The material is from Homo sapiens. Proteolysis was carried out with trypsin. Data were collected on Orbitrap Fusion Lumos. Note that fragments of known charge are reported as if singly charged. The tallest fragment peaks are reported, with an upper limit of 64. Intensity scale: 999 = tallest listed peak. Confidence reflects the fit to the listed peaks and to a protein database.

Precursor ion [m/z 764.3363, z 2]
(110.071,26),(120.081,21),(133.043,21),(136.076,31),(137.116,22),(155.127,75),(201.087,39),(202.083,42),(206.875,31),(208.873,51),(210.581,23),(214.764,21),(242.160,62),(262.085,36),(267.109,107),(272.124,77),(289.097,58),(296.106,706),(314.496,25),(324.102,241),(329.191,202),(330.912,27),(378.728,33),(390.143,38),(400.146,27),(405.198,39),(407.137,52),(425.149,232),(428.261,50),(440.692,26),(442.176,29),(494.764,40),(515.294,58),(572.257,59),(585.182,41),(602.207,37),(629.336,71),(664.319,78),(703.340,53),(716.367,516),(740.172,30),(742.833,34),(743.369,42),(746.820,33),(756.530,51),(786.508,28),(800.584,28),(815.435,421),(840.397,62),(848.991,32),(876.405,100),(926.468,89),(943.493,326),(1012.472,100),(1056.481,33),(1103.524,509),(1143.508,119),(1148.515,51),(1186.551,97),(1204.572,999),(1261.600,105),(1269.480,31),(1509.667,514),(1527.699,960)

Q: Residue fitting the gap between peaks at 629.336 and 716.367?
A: Observed 87.031, residue mass 87.032, matched to serine (S).

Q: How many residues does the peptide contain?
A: It has 13 residues.

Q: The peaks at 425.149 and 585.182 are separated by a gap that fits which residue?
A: Spacing 160.033 -> cysteine (C) with carbamidomethylation, residue mass 160.031.

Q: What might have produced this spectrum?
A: C[+57.0215]YTC[+57.0215]QVSNSVSSK[+8.0142]
Est. probability: 99%

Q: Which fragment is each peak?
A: 133.043 [a1+]; 136.076 [immonium Y]; 137.116 [y1-H2O+]; 155.127 [y1+]; 202.083 [internal SN]; 242.160 [y2+]; 262.085 [internal TC[+57.0215]]; 289.097 [internal C[+57.0215]Q]; 296.106 [a2+]; 324.102 [b2+]; 329.191 [y3+]; 390.143 [internal TC[+57.0215]Q]; 407.137 [b3-H2O+]; 425.149 [b3+]; 428.261 [y4+]; 515.294 [y5+]; 585.182 [b4+]; 629.336 [y6+]; 716.367 [y7+]; 815.435 [y8+]; 926.468 [y9-NH3+]; 943.493 [y9+]; 1103.524 [y10+]; 1204.572 [y11+]; 1269.480 [b11-NH3+]